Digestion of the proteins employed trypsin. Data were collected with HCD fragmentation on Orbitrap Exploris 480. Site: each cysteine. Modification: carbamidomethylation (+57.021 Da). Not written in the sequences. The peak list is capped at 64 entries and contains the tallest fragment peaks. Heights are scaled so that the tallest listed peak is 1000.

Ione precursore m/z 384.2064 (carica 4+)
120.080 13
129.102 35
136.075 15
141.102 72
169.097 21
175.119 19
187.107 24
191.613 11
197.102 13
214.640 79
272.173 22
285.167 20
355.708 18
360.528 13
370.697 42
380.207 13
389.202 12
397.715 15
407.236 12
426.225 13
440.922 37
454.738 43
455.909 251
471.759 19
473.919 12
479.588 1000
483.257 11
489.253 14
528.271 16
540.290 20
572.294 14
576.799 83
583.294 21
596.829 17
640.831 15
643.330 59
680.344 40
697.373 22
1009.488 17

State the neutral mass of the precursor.
Subtract 1.00728 from the m/z and multiply the result by 4: 1532.796 Da.

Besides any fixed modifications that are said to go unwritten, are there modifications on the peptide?
No modification to report.

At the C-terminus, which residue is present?
Arginine, written R.

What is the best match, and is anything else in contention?
1. PAGRPFGGPPGDRPR 0.99

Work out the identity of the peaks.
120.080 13 [immonium F]
129.102 35 [n/a]
136.075 15 [n/a]
141.102 72 [a2]
169.097 21 [b2]
175.119 19 [y1]
187.107 24 [n/a]
191.613 11 [b4 2+]
197.102 13 [n/a]
214.640 79 [y3 2+]
272.173 22 [y2]
285.167 20 [int AGR]
355.708 18 [n/a]
360.528 13 [n/a]
370.697 42 [b8 2+]
380.207 13 [n/a]
389.202 12 [y7-NH3 2+]
397.715 15 [y7 2+]
407.236 12 [n/a]
426.225 13 [y8 2+]
440.922 37 [n/a]
454.738 43 [y9 2+]
455.909 251 [y13 3+]
471.759 19 [n/a]
473.919 12 [n/a]
479.588 1000 [y14 3+]
483.257 11 [n/a]
489.253 14 [n/a]
528.271 16 [y10 2+]
540.290 20 [n/a]
572.294 14 [n/a]
576.799 83 [y11 2+]
583.294 21 [y5-NH3]
596.829 17 [n/a]
640.831 15 [n/a]
643.330 59 [n/a]
680.344 40 [b14 2+]
697.373 22 [y6]
1009.488 17 [n/a]

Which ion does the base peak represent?
m/z 479.588: y14 3+, the last 14 residues (AGRPFGGPPGDRPR), charge 3+.

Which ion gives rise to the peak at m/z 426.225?
m/z 426.225 = y8 2+; the last 8 residues (GPPGDRPR), charge 2+.

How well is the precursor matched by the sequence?
The mass error is +0.3 ppm, as the calculated m/z is 384.2063.